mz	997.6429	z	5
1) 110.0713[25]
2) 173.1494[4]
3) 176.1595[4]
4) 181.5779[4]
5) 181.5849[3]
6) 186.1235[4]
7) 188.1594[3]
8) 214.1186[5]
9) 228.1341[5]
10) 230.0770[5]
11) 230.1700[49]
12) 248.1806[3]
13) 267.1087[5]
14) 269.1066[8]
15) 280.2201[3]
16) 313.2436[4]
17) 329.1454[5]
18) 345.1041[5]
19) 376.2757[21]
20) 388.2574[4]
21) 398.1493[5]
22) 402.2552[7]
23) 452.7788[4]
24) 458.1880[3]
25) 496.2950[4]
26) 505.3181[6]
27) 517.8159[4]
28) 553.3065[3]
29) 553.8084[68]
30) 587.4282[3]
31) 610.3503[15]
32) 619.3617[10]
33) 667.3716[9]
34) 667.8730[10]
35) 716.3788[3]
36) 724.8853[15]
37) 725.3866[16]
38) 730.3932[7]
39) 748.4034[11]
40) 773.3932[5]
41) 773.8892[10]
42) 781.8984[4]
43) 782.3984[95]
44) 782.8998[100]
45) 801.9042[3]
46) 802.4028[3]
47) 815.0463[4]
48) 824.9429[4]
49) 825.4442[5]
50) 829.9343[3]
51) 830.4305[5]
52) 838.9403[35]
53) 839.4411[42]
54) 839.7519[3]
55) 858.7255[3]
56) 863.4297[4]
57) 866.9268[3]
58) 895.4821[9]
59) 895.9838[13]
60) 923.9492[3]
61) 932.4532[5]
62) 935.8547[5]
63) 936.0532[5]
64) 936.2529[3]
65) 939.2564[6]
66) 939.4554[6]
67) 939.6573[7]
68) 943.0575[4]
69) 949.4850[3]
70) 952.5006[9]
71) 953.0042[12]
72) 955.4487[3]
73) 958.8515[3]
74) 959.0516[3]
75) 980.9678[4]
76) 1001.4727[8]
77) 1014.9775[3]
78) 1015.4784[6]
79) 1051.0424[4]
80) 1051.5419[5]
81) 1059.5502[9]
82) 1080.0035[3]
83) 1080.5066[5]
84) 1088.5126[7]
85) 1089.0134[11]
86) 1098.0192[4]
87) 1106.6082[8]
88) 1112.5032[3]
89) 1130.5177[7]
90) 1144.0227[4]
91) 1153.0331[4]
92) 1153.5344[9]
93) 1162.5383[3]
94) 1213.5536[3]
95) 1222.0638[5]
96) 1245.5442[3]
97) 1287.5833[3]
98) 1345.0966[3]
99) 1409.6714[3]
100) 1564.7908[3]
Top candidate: [TMT6plex]-K[TMT6plex]SETSDINDDLINVDMHEFS[Phospho]NNEK[TMT6plex]DES[Phospho]S[Phospho]DENEK[TMT6plex] (prob. 0.80)
Precursor neutral mass: 4983.178 Da
Ions assigned:
376.2757 y(1) +K[TMT6plex]
505.3181 y(2) +E
619.3617 y(3) +N
748.4034 y(4) +E
863.4297 y(5) +D
587.4282 b(1) +[TMT6plex]-K[TMT6plex]
402.2552 b(3)(2+) +SE
452.7788 b(4)(2+) +T
496.2950 b(5)(2+) +S
1106.6082 b(6) +D
553.8084 b(6)(2+)
610.3503 b(7)(2+) +I
667.3716 b(8)(2+) +N
724.8853 b(9)(2+) +D
782.3984 b(10)(2+) +D
838.9403 b(11)(2+) +L
895.4821 b(12)(2+) +I
952.5006 b(13)(2+) +N
1059.5502 b(15)(2+) +VD
730.3932 y(4)-H2O
932.4532 y(6)-H3PO4
716.3788 b(9)-NH3(2+)
773.3932 b(10)-H2O(2+)
773.8892 b(10)-NH3(2+)
829.9343 b(11)-H2O(2+)
830.4305 b(11)-NH3(2+)
1051.0424 b(15)-NH3(2+)
186.1235 internal NV-CO
214.1186 internal NV
228.1341 internal IN
230.0770 internal ND
267.1087 internal HE
269.1066 internal MH
329.1454 internal NVD
345.1041 internal NDD
398.1493 internal MHE
458.1880 internal DIND
110.0713 imm H
230.1700 whole tag
667.8730 b(8)(2+) M+1
725.3866 b(9)(2+) M+1
782.8998 b(10)(2+) M+1
839.4411 b(11)(2+) M+1
895.9838 b(12)(2+) M+1
953.0042 b(13)(2+) M+1
1051.5419 b(15)-NH3(2+) M+1

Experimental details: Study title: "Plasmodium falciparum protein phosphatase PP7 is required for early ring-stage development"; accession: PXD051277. Organism(s): Plasmodium falciparum 3D7. Recorded for this sample: strain: 3D7 DiCre PP7-HA:loxP; material: schizonts (saponin-lysed parasite pellet); medium: RPMI 1640 with Albumax II in human erythrocytes; extract: SMOAC phosphopeptide enrichment, basic reversed-phase fractionation; tmt channels: vehicle (DMSO) vs rapamycin-induced PP7 disruption, 5 each; fraction: fraction 4. Enzymatic digestion was performed using trypsin. Recorded with HCD fragmentation (instrument: Orbitrap Eclipse).